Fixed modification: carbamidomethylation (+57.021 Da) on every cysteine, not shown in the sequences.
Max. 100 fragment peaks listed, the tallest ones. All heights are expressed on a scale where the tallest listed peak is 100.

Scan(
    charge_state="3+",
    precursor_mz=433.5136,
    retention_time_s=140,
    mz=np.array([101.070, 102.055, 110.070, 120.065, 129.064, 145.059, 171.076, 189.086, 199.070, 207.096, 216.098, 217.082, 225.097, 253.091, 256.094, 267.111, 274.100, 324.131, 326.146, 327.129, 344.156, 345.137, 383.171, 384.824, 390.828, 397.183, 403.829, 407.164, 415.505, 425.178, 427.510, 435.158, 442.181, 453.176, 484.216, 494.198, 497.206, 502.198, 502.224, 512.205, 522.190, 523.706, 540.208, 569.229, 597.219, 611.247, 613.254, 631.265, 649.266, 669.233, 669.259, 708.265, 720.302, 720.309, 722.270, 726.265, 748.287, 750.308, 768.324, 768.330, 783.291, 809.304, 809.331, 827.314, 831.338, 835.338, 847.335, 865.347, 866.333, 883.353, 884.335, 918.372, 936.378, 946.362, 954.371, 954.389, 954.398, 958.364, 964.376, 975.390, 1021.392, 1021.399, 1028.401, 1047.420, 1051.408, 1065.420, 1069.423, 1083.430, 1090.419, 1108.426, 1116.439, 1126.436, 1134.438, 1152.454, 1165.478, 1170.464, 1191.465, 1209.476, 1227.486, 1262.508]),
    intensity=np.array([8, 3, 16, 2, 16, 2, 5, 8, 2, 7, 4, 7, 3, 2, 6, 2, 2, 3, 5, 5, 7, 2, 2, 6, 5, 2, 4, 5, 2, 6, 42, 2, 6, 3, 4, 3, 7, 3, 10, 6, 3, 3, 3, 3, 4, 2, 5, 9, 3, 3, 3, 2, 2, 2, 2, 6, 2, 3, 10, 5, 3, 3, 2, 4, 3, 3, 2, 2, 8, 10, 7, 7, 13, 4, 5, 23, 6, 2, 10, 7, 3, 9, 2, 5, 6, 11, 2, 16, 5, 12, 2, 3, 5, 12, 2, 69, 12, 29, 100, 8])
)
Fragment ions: {"120.065": "y(1) +T", "207.096": "y(2) +S", "344.156": "y(3) +H", "502.224": "y(5) +GT", "631.265": "y(6) +E", "768.324": "y(7) +H", "883.353": "y(8) +D", "442.181": "y(8) 2+", "954.389": "y(9) +A", "1083.430": "y(10) +E", "1170.464": "y(11) +S", "390.828": "y(11) 3+", "1227.486": "y(12) +G", "129.064": "b(2) +AG", "216.098": "b(3) +S", "345.137": "b(4) +E", "102.055": "y(1)-H2O", "189.086": "y(2)-H2O", "326.146": "y(3)-H2O", "484.216": "y(5)-H2O", "613.254": "y(6)-H2O", "750.308": "y(7)-H2O", "865.347": "y(8)-H2O", "936.378": "y(9)-H2O", "1065.420": "y(10)-H2O", "1152.454": "y(11)-H2O", "1209.476": "y(12)-H2O", "327.129": "b(4)-H2O", "101.070": "a(2)", "427.510": "parent-H2O 3+", "145.059": "int. GS", "199.070": "int. SE-H2O", "217.082": "int. SE", "225.097": "int. HS", "253.091": "int. DH", "256.094": "int. GSE-H2O", "274.100": "int. GSE", "324.131": "int. ADH", "425.178": "int. HEGT", "110.070": "H immonium"}
Proposed peptides:
1) AGSEADHEGTHST, probability 0.99
Elemental formula: C50H75N17O24; Monoisotopic mass: 1297.5171 Da; Matched intensity: 66%; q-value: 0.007; Observed mass: 1297.519 Da

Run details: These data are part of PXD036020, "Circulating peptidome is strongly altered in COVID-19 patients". Species: Homo sapiens. Plasma peptides enriched on QAE Sephadex A-25 anion exchange resin, eluted with 0.5% formic acid, heat-desorbed at 60 °C, C18 SPE desalted; reversed-phase C18 LC-MS/MS in positive ion mode. Recorded for this sample: material: citrate plasma; extract: peptides (anion exchange enrichment, C18 SPE); clinical group: mild COVID-19. Prep note: protease digestion skipped. Measured on Q Exactive Plus.